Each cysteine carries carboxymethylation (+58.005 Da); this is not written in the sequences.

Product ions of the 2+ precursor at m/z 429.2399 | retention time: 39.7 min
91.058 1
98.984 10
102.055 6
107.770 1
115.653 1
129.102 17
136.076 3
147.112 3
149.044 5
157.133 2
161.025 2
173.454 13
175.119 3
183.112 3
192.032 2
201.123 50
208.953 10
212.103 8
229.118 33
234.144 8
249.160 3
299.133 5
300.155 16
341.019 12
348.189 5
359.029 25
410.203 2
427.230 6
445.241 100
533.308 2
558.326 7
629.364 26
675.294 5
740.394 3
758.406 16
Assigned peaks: 147.112 -> y1 +K | 234.144 -> y2 +S | 348.189 -> y3 +N | 445.241 -> y4 +P | 558.326 -> y5 +I | 629.364 -> y6 +A | 758.406 -> y7 +E | 229.118 -> b2 +VE | 300.155 -> b3 +A | 129.102 -> y1-H2O | 427.230 -> y4-H2O | 740.394 -> y7-H2O | 201.123 -> a2 | 212.103 -> PN internal | 299.133 -> PNS internal | 102.055 -> E immonium
Putative peptide: VEAIPNSK - 99%
PTMs: none; Formula: C37H64N10O13; Calculated mass: 856.4654 Da; Intensity explained: 74%; Bonds covered: 7 of 7; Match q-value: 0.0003; Organism: Mus musculus; Neutral mass: 856.465 Da; Order not fixed by the main ion series: none

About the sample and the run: The analysed material came from Mus musculus. Digestion enzyme: trypsin. The experiment used Orbitrap Fusion as its mass spectrometer.